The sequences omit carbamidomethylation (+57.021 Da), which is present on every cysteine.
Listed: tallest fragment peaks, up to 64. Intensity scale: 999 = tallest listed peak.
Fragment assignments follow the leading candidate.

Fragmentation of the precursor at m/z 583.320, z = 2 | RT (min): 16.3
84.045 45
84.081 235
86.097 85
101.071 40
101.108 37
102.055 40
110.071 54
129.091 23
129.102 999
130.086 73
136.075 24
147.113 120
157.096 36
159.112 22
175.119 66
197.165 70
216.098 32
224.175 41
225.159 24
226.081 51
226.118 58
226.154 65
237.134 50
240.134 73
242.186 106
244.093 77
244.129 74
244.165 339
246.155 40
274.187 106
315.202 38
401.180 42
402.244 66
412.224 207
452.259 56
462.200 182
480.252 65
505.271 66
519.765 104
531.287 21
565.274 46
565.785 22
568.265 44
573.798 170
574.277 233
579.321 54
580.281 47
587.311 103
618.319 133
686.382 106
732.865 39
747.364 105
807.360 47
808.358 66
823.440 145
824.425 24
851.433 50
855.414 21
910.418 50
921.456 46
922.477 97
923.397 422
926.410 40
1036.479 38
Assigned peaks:
- a2, 129.102
- y2, 244.165
- imm K-NH3, 84.081
- y8++, 412.224
- y8, 823.440
- y1, 147.113
- y7, 686.382
- y6, 587.311
- b10, 922.477
- b3, 244.129
- y1-NH3, 130.086
- AAP internal, 240.134
- y10++, 505.271
- b5, 480.252
- y2-H2O, 226.154
- b3-H2O, 226.118
- a5, 452.259
- b6, 579.321
- imm H, 110.071
- b9, 851.433
- VH internal, 237.134
- y3, 315.202
- imm K, 101.108
- b2, 157.096
Match: GVSVHVSNAAPK (confidence 99%)
Modified residues: none
Monoisotopic mass: 1164.6251 Da
Explained intensity: 52%
Cleavages seen: 8 of 11
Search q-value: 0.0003
Measured neutral mass: 1164.625 Da
Stretches of unproven order: G1-V2, S7-A9

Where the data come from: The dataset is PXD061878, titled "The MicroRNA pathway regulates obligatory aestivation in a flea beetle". Sample organism: Psylliodes chrysocephalus. Sample conditions: material: whole body, adult females (pool of 4). Enzyme used for proteolysis: trypsin. The fragmentation method was HCD, and the measurements were made on Q Exactive.